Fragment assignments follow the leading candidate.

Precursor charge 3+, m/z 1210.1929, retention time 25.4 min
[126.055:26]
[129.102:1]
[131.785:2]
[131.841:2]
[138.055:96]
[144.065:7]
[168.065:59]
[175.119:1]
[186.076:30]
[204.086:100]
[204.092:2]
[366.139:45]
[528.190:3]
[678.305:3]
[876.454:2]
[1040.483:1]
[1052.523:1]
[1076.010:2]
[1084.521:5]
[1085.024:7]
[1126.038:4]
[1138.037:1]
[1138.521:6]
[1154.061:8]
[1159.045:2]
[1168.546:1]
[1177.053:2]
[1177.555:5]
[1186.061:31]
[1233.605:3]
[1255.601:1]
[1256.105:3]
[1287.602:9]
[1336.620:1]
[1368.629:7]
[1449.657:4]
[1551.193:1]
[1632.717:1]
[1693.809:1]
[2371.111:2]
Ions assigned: 175.119 y1 +R | 876.454 b9 | 1138.521 b11 +M(+15.99)D | 1693.809 b17 | 138.055 HexNAc fragment | 144.065 HexNAc fragment | 168.065 HexNAc-2H2O | 186.076 HexNAc-H2O | 204.086 HexNAc | 366.139 HexHexNAc | 528.190 Hex2HexNAc | 1084.521 Y0(2+) | 1186.061 Y1(2+) | 1287.602 Y2(2+) | 1368.629 Y3(2+) | 1449.657 Y4(2+) | 2371.111 Y1 | 1085.024 Y0(2+) iso1
Peptide candidates:
1. YKGTAGNALM(+15.99)DGASQLVGEN(+1460.53)R (prob. 90%)
Modified residues: oxidation on M10 and an N-glycan of composition HexNAc4Hex4 on N20
Formula: C145H238N32O73S
Calculated monoisotopic mass: 3627.5616 Da
Precursor mass error: -1.3 ppm

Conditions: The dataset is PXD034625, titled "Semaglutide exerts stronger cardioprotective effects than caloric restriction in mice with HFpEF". Organism: Mus musculus. Recorded for this sample: material: blood plasma. Protein digestion was performed with trypsin. The data were collected using HCD fragmentation.